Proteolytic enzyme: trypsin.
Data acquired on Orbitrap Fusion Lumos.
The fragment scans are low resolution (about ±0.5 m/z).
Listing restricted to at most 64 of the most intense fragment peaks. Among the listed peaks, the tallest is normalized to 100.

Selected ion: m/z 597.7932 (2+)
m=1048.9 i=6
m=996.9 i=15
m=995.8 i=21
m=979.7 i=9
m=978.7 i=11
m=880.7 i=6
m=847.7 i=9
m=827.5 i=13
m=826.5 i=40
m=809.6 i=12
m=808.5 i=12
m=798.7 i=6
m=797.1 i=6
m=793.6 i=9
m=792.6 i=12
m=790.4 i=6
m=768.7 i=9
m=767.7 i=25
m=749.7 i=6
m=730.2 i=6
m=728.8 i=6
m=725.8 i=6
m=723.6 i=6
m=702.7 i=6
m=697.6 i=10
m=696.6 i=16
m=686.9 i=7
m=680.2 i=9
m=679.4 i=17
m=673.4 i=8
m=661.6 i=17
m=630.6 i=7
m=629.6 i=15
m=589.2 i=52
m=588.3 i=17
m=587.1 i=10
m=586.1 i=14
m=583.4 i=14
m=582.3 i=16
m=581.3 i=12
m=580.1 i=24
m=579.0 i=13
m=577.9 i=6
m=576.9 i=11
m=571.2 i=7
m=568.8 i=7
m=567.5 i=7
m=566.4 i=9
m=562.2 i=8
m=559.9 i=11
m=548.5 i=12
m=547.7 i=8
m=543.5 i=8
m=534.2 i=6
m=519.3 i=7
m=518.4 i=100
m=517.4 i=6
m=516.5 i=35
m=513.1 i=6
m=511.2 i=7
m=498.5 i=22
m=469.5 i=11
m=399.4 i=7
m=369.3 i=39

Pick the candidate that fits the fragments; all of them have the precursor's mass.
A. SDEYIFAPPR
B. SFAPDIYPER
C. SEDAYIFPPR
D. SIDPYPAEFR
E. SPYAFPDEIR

The answer is SEDAYIFPPR, option C. Looking at matched b and y ions, we get 3 for A, 2 for B, 8 for C, 1 for D and 3 for E.

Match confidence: 0.99
Peak identities:
369.3,y3
498.5,y4-H2O
516.5,y4
517.4,y4 isotope
566.4,b5
589.2,precursor-H2O^2
629.6,y5
630.6,y5 isotope
679.4,b6
680.2,b6 isotope
792.6,y6
808.5,b7-H2O
826.5,b7
827.5,b7 isotope
978.7,y8
979.7,y8 isotope